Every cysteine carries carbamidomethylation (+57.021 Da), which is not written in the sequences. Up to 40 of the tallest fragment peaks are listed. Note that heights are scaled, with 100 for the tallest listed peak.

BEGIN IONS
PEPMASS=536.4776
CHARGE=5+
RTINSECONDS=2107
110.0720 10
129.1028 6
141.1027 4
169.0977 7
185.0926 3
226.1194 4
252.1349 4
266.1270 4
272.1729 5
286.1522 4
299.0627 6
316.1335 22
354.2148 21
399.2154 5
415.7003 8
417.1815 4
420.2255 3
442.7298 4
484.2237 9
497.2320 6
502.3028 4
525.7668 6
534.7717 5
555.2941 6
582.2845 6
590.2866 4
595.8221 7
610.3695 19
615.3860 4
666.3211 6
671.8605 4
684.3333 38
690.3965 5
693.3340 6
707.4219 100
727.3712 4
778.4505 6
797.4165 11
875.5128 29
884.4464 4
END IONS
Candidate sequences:
#1 ERPATELSTTEATTPAM(ox)PAPPLQPR: highly likely, 90%
PTMs: oxidation on M17 | Theoretical neutral mass: 2677.3381 Da | Bonds covered: 10 of 24 | From protein: Muscarinic acetylcholine receptor M4 (CHRM4, P08173) | Location: 307-331 | Measured neutral mass: 2677.352 Da
What each peak is: y6 = 707.42 | b6 = 684.33 | y8 = 875.51 | PAM(ox) internal = 316.13 | y6++ = 354.21 | y5 = 610.37 | b7 = 797.42 | PAM(ox)PA internal = 484.22 | PA internal = 169.10 | y11++ = 595.82 | b5 = 555.29 | b6-H2O = 666.32 | b10-H2O++ = 534.77 | y2 = 272.17 | y6-NH3 = 690.40 | b7++ = 399.22 | b8++ = 442.73 | TPAM(ox) internal = 417.18 | PA-CO internal = 141.10 | b2 = 286.15 | b8 = 884.45 | QP internal = 226.12

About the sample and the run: In terms of species, the sample is from Homo sapiens. Proteolysis: trypsin. Spectra were acquired by HCD fragmentation.